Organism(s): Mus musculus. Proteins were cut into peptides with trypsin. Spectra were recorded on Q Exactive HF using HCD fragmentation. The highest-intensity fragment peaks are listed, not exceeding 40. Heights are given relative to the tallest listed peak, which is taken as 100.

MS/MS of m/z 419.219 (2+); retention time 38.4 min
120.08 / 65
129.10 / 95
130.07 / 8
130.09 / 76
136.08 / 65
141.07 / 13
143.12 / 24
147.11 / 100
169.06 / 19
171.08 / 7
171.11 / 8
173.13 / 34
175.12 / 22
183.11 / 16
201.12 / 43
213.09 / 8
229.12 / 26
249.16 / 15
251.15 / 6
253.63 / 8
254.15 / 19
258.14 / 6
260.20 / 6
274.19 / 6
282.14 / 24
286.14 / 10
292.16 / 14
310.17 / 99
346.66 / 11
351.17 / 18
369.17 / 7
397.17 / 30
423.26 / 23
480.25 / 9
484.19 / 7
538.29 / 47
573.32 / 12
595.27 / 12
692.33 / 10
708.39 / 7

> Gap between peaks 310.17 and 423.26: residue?
The observed gap, 113.09, agrees with the residue mass of leucine or isoleucine (L/I), 113.08.

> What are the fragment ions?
[(147.11, "y1"), (310.17, "y2"), (423.26, "y3"), (538.29, "y4"), (708.39, "y6"), (129.10, "y1-18"), (130.09, "y1-17"), (292.16, "y2-18"), (169.06, "b2-18"), (282.14, "b3-18"), (397.17, "b4-18"), (143.12, "internal GL-28"), (171.11, "internal GL"), (201.12, "internal LD-28"), (229.12, "internal LD"), (286.14, "internal GLD"), (136.08, "imm. Y")]

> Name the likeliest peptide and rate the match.
EGLDIYK
P(correct): 99%

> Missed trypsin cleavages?
Count: 0.

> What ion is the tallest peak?
The ion y1 gives the peak at m/z 147.11; it corresponds to the last residue (K), charge 1+.